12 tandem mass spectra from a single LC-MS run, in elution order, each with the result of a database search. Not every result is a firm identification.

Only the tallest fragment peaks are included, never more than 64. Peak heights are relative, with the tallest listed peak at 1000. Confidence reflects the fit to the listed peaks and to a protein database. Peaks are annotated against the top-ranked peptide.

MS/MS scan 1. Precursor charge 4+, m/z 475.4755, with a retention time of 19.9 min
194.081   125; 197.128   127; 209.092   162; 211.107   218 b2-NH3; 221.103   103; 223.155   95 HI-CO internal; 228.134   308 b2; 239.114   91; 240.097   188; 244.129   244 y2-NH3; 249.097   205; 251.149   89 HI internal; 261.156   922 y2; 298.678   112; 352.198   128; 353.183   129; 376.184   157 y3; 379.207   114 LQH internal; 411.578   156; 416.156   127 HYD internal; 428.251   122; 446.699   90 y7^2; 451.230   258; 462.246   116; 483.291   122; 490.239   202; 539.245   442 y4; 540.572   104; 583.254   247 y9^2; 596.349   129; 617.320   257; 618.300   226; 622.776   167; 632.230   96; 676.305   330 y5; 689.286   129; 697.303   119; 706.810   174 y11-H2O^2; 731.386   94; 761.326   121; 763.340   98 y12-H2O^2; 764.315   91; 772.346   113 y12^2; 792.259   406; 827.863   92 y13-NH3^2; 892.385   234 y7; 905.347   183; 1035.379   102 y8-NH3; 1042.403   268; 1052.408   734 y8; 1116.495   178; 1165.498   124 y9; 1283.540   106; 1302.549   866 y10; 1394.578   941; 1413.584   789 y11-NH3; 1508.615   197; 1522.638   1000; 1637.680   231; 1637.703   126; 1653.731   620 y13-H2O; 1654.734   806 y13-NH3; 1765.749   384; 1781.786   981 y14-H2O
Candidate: VQQLQHIC[Carbamidomethyl]SEHYDNK
Chance of being right: 99%
Could also be: none found
Chemical formula: C80H123N25O27S
Theoretical neutral mass: 1897.8741 Da
Precursor error: -0.6 ppm
Backbone bonds with an ion: 10 of 14
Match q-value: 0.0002
Order taken from the database: V1-Q2, L4-Q5, S9-E10, N14-K15

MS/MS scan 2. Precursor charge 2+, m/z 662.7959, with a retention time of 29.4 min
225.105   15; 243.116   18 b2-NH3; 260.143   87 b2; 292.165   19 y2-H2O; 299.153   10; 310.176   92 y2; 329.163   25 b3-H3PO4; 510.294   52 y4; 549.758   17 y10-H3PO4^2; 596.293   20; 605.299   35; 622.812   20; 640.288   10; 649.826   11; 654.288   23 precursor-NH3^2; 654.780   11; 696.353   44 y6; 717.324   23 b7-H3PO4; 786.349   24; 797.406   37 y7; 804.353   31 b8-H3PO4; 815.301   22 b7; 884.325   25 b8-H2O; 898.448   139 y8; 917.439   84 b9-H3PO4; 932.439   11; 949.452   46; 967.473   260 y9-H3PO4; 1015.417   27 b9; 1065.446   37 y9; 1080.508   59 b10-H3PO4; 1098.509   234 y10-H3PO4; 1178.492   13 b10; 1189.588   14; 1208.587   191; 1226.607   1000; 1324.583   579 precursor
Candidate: KMS[Phospho]TTGESLYK
Chance of being right: 98%
Could also be: none found
Chemical formula: C53H90N13O22PS
Theoretical neutral mass: 1323.5782 Da
Precursor error: -0.7 ppm
Backbone bonds with an ion: 7 of 10
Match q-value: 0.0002
Order taken from the database: K1-M2, G6-E7, S8-L9

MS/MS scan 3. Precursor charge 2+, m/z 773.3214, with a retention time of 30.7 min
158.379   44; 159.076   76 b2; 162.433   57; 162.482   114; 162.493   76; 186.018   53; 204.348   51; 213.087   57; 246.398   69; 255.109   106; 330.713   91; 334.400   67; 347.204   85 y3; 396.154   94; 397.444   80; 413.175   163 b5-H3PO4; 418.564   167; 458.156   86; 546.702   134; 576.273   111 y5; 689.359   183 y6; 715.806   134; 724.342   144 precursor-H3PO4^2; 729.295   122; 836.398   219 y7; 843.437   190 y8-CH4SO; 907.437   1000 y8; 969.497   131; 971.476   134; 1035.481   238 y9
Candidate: TGS[Phospho]NAQAM[Oxidation]LNDTAR
Chance of being right: 90%
Could also be: T[Phospho]GSNAQAM[Oxidation]LNDTAR, probability 10%
Same sequence; the site is what is uncertain.
Chemical formula: C56H97N20O27PS
Theoretical neutral mass: 1544.6290 Da
Precursor error: -0.5 ppm
Backbone bonds with an ion: 7 of 13
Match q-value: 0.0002
Order taken from the database: T1-G2, S3-A5, N10-D11, T12-R14

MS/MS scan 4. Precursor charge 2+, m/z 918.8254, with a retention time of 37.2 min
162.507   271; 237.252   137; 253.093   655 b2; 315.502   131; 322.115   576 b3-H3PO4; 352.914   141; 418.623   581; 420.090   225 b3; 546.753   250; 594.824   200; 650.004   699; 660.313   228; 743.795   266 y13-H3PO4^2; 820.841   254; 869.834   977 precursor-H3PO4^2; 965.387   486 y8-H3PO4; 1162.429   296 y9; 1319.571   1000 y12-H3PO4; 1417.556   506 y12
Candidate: DHS[Phospho]PSAVAYNS[Phospho]DEER
Chance of being right: 85%
Could also be: none found
Chemical formula: C68H103N21O35P2
Theoretical neutral mass: 1835.6401 Da
Precursor error: -2.1 ppm
Backbone bonds with an ion: 3 of 14
Order taken from the database: D1-H2, P4-A6, V7-R15

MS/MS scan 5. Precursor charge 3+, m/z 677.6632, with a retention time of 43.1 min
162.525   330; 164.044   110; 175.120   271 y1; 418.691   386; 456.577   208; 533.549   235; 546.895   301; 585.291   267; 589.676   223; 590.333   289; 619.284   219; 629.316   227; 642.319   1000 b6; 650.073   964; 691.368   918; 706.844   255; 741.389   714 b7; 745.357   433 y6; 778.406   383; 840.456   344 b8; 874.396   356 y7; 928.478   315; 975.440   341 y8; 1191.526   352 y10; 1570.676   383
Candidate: RPSSVDVVSETENDNNLR
Chance of being right: 90%
Could also be: none found
Chemical formula: C81H135N27O34
Theoretical neutral mass: 2029.9665 Da
Precursor error: +0.6 ppm
Backbone bonds with an ion: 7 of 17
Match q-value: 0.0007
Order taken from the database: R1-D6, S9-E10, N13-L17

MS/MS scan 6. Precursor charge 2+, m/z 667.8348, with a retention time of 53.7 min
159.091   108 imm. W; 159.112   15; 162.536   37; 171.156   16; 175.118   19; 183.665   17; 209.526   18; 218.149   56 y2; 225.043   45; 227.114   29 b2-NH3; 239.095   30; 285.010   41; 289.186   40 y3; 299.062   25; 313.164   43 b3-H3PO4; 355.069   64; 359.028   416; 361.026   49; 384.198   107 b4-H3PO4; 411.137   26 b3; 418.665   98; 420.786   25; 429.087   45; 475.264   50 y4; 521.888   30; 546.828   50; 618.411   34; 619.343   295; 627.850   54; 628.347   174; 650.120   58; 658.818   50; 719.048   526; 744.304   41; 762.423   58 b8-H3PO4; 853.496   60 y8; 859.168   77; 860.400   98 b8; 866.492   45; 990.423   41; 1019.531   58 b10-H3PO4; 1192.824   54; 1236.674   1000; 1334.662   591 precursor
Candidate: SRS[Phospho]APPALWAAK
Chance of being right: 60%
Could also be: S[Phospho]RSAPPALWAAK, probability 30%
Same sequence; the site is what is uncertain.

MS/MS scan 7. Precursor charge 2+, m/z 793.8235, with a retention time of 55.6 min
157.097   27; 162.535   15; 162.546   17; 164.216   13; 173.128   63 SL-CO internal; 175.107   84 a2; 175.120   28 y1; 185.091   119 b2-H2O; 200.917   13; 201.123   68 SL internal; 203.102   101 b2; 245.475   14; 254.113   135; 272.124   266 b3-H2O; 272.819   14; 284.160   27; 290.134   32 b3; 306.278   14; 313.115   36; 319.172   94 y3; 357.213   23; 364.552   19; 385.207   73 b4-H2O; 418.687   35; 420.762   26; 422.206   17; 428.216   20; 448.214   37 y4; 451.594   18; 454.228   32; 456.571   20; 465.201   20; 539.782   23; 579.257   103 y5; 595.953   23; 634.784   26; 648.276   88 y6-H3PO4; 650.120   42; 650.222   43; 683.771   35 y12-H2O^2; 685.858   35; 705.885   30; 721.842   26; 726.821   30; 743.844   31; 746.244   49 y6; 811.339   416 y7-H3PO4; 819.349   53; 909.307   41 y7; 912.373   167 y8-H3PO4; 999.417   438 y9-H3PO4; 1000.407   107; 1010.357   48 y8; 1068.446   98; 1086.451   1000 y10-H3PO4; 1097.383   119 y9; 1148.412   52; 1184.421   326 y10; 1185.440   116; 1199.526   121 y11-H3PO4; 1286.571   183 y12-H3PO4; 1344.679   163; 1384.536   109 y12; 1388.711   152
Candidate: TTSLSSTYS[Phospho]MEGSR
Chance of being right: 99%
Could also be: none found
Chemical formula: C60H100N17O29PS
Theoretical neutral mass: 1585.6331 Da
Precursor error: -0.4 ppm
Backbone bonds with an ion: 11 of 13
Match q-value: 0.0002
Order taken from the database: G12-S13

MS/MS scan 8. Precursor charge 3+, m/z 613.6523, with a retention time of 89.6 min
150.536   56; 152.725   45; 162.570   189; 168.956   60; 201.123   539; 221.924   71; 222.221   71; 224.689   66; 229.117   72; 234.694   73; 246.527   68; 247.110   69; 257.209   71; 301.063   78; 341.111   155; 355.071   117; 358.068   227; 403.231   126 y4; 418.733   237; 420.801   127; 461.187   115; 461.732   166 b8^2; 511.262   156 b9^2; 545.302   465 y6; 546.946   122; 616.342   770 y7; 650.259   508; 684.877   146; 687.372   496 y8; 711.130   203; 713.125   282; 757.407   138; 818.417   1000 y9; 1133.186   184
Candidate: DGHKELELVMAAAAAQGK
Chance of being right: 90%
Could also be: none found
Chemical formula: C78H131N23O26S
Theoretical neutral mass: 1837.9356 Da
Precursor error: -0.3 ppm
Backbone bonds with an ion: 6 of 17
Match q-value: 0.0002
Order taken from the database: D1-L8, A15-K18

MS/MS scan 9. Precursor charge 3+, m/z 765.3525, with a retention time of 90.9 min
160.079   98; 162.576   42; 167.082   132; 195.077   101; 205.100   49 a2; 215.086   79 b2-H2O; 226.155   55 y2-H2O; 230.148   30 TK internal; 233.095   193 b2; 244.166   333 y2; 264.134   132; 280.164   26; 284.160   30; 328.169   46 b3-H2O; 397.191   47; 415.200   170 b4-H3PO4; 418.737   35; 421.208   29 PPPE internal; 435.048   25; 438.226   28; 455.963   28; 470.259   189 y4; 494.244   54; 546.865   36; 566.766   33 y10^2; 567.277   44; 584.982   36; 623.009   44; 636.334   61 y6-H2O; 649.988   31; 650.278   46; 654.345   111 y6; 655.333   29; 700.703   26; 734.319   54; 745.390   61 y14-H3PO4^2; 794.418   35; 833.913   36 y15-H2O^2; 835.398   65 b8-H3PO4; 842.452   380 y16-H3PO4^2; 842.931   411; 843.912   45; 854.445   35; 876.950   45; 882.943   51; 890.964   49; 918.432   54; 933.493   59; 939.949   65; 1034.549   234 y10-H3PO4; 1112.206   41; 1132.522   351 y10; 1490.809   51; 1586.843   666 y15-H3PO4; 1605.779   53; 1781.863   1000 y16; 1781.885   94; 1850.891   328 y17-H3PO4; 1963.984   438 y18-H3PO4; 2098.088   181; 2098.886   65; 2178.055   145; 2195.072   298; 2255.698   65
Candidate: MTIS[Phospho]PPPETKPTLS[Phospho]PSPEPK
Chance of being right: 75%
Could also be: MTIS[Phospho]PPPETKPT[Phospho]LSPSPEPK, probability 20%; MTIS[Phospho]PPPETKPTLSPS[Phospho]PEPK, probability 5%
Same sequence; the site is what is uncertain.

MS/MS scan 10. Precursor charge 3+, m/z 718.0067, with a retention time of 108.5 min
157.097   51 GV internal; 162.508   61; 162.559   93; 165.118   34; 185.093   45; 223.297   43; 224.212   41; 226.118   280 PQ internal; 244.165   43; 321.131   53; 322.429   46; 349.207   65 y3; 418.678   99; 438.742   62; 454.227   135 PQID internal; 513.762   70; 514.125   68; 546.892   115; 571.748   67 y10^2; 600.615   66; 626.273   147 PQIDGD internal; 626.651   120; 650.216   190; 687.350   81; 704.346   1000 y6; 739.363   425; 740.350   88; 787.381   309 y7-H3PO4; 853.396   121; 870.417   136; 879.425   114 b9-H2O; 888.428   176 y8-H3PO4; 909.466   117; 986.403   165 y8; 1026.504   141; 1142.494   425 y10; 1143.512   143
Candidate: SAPQIDGDLIGVTT[Phospho]PEETTK
Chance of being right: 85%
Could also be: none found
Chemical formula: C88H147N22O38P
Theoretical neutral mass: 2150.9984 Da
Precursor error: -0.1 ppm
Backbone bonds with an ion: 4 of 19
Order taken from the database: S1-I10, G11-V12, T13-T14, P15-E17, T18-K20

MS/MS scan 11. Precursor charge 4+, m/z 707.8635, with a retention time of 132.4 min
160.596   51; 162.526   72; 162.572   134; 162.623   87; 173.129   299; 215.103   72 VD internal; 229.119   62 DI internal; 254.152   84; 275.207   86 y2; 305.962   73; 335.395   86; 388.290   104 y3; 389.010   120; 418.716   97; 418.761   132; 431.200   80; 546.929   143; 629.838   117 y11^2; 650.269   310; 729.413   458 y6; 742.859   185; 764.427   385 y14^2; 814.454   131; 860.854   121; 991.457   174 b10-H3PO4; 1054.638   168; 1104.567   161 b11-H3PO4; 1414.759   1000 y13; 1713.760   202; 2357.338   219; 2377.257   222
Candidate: S[Phospho]LSTAGESLYLVLGVDKNTAPEDIKK
Chance of being right: 45%
Could also be: SLS[Phospho]TAGESLYLVLGVDKNTAPEDIKK, probability 20%; SLSTAGES[Phospho]LYLVLGVDKNTAPEDIKK, probability 15%; SLST[Phospho]AGESLYLVLGVDKNTAPEDIKK, probability 10%
Same sequence; the site is what is uncertain.

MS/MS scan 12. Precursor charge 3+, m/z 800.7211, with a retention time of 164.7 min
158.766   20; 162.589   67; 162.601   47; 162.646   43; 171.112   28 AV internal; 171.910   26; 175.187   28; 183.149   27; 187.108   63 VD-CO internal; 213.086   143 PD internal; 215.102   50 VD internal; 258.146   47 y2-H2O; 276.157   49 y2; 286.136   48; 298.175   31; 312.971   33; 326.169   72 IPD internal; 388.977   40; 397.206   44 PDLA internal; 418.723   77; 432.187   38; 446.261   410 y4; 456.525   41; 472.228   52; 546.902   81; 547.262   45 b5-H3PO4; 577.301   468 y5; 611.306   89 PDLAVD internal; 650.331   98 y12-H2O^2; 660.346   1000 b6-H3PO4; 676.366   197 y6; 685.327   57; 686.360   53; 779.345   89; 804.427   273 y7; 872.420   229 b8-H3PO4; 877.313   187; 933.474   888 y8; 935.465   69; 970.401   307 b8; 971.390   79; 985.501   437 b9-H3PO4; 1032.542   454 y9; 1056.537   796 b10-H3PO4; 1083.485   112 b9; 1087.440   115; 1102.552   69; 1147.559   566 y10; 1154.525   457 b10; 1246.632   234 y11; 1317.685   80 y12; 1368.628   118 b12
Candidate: ASRYS[Phospho]IPDLAVDVEQVMGLEK
Chance of being right: 75%
Could also be: AS[Phospho]RYSIPDLAVDVEQVMGLEK, probability 20%
Same sequence; the site is what is uncertain.

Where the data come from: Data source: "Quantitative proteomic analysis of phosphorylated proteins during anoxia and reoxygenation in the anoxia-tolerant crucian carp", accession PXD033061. The sample is from Carassius carassius. Conditions of this sample: material: brain; extract: phosphopeptides (TiO2 enrichment). Proteins were subjected to digestion with trypsin. Run on Q Exactive.